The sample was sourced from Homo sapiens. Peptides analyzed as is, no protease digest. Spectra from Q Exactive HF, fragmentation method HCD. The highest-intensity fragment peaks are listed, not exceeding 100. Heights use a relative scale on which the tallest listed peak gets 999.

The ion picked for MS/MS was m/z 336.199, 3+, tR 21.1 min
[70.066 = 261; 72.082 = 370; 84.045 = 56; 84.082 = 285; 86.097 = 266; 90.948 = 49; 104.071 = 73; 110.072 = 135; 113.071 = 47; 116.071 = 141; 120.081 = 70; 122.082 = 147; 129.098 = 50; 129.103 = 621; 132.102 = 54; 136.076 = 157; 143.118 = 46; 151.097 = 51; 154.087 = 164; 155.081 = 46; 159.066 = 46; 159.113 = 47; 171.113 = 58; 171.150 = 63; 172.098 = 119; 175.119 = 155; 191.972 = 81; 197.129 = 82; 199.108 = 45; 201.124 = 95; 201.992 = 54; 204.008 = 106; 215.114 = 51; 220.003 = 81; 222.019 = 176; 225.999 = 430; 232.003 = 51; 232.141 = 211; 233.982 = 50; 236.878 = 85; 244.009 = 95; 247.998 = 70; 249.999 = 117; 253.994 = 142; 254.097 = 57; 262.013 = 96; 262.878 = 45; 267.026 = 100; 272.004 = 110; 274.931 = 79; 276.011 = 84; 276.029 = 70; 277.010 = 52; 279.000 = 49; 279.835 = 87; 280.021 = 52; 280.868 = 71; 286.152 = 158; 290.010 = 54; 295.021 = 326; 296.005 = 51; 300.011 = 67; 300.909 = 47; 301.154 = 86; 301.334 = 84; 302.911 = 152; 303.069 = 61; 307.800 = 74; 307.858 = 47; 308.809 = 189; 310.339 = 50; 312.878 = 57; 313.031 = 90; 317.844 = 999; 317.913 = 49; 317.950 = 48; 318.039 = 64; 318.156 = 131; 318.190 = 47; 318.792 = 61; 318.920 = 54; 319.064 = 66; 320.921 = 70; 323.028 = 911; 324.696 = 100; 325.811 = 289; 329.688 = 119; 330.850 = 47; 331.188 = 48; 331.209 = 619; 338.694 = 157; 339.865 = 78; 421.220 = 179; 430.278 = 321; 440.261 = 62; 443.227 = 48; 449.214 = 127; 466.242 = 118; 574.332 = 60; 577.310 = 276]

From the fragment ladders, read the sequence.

The neutral mass of the precursor (m/z 336.199, 3+) is 1005.575 Da.

The y-ion series, read from the C-terminus, with a start of 19.018 (water plus a proton):
y1 175.119: +156.101 = R
y2 232.141: +57.022 = G
y3 331.209: +99.068 = V
y4 430.278: +99.069 = V
What is left from the last y ion to MH+: 576.30 = an unresolved gap

b series, read from the N-terminus, beginning at a proton (1.007):
b2 286.152: +285.145 = a gap that could be E + R, or V + W
b3 449.214: +163.062 = Y
b4 577.310: +128.096 = K

Reading, N- to C-terminus: (285.145 Da)YKVVGR (unresolved stretches are given as masses).

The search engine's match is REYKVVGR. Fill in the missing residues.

- RE: calculated 285.144, observed 285.145
Total: 1005.572 Da calculated, 1005.575 Da from the precursor.

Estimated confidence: confident
Marked peaks: Imm-V = 72.08 | Imm-E-H2O = 84.05 | Imm-K-NH3 = 84.08 | Imm-Y = 136.08 | y1 = 175.12 | y2-NH3 = 215.11 | y2 = 232.14 | b2 = 286.15 | b5-H2O++ = 329.69 | y3 = 331.21 | b5++ = 338.69 | a3 = 421.22 | y4 = 430.28 | b3 = 449.21 | b4 = 577.31